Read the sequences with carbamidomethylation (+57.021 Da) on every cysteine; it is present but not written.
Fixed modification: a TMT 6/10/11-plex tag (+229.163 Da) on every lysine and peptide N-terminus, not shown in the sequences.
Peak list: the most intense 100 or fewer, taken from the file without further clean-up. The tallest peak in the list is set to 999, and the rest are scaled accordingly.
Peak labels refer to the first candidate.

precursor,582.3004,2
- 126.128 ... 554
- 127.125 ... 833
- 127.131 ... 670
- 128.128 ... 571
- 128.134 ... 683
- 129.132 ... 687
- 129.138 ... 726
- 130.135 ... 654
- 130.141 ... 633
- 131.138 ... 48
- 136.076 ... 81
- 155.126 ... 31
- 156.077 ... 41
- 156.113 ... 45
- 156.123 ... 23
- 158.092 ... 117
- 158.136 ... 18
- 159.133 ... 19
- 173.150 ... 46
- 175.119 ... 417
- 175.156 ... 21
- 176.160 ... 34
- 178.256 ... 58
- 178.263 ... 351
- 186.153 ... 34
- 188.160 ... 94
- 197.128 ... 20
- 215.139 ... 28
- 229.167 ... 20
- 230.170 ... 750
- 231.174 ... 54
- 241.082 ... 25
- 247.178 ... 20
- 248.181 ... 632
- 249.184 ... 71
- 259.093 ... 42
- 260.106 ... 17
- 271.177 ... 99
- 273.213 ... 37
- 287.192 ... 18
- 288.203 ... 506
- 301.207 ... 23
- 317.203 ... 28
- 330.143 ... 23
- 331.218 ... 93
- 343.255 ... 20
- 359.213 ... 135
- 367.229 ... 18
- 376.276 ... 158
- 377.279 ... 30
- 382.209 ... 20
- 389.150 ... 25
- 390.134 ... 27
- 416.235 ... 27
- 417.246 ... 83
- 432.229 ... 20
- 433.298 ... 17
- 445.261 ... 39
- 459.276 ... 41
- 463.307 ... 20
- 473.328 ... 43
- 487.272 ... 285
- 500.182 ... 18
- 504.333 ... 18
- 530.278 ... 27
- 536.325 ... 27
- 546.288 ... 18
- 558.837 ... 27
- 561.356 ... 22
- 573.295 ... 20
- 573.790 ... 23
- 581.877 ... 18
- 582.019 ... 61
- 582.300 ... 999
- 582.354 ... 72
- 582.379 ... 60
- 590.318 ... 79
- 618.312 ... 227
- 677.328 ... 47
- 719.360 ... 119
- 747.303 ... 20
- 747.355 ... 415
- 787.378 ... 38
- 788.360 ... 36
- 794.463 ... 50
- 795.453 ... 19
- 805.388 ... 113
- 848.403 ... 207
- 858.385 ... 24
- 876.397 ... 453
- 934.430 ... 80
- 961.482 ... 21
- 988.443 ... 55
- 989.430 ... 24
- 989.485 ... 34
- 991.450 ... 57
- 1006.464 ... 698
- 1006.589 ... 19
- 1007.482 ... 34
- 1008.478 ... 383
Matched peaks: y1 (175.12), y2 (288.20), y3 (417.25), y4 (546.29), y5 (677.33), y6 (805.39), b1 (359.21), b2 (487.27), b3 (618.31), b4 (747.36), b5 (876.40), b6 (989.49), y1-NH3 (158.09), y2-NH3 (271.18), y6-H2O (787.38), y6-NH3 (788.36), b5-H2O (858.39), a1 (331.22), a2 (459.28), a3 (590.32), a4 (719.36), a5 (848.40), a6 (961.48), precursor-H2O^2 (573.30), precursor-NH3^2 (573.79), precursor^2 (582.30), int QME (389.15), int MEE (390.13), cleaved tag (230.17), tag reporter (126.13), tag reporter (127.13), tag reporter (127.13), tag reporter (128.13), tag reporter (128.13), tag reporter (129.13), tag reporter (129.14), tag reporter (130.14), tag reporter (130.14), tag reporter (131.14), cleaved tag isotope (231.17)
Leading candidate: EQMEELR
Estimated probability: 99%
Formula: C45[13C]4H83N12[15N]O17S
Calculated mass: 1162.5855 Da
Intensity explained: 74%
Backbone bonds with an ion: 6 of 6
Measured neutral mass: 1162.586 Da
Order taken from the database: none

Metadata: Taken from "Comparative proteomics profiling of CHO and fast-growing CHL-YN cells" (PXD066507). The sample analysed here came from Cricetulus griseus. Peptides were generated by digestion with trypsin. Mass spectrometer: Orbitrap Fusion Lumos. Fragmentation method: HCD.